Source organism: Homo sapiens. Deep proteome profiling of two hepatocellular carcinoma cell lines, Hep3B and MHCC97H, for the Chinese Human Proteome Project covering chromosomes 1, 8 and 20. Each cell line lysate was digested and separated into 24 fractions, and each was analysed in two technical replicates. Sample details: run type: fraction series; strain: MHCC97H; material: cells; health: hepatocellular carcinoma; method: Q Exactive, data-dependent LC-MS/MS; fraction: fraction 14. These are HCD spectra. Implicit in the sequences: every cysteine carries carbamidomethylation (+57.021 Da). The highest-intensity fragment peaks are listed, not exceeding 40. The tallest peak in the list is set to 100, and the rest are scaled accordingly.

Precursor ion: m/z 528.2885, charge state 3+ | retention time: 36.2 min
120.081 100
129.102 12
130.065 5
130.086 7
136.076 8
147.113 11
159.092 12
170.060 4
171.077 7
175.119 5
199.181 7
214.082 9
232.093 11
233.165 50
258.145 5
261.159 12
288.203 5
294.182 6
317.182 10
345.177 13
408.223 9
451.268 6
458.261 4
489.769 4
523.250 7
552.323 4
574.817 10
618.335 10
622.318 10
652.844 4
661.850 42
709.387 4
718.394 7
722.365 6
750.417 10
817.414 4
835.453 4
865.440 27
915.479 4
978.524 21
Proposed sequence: FLSSGLIDKVDNFK, probability 0.99
Modified residues: none
Theoretical neutral mass: 1581.8403 Da
Precursor error: +2.2 ppm
Backbone bonds with an ion: 12 of 13
Protein match: Transmembrane protein 43 (TMEM43, Q9BTV4)
Residues: 191-204
Organism: Homo sapiens
Measured neutral mass: 1581.844 Da
Order not fixed by the main ion series: G5-L6
Peak identities: 120.081 = Imm-F | 129.102 = y1-H2O | 130.086 = y1-NH3 | 147.113 = y1 | 214.082 = internal SSG-H2O | 232.093 = internal SSG | 233.165 = a2 | 258.145 = internal SGL | 261.159 = b2 | 294.182 = y2 | 345.177 = internal LSSG | 408.223 = y3 | 489.769 = y8++ | 523.250 = y4 | 574.817 = y10++ | 618.335 = y11++ | 622.318 = y5 | 652.844 = y12-H2O++ | 661.850 = y12++ | 709.387 = y13-H2O++ | 718.394 = y13++ | 750.417 = y6 | 865.440 = y7 | 978.524 = y8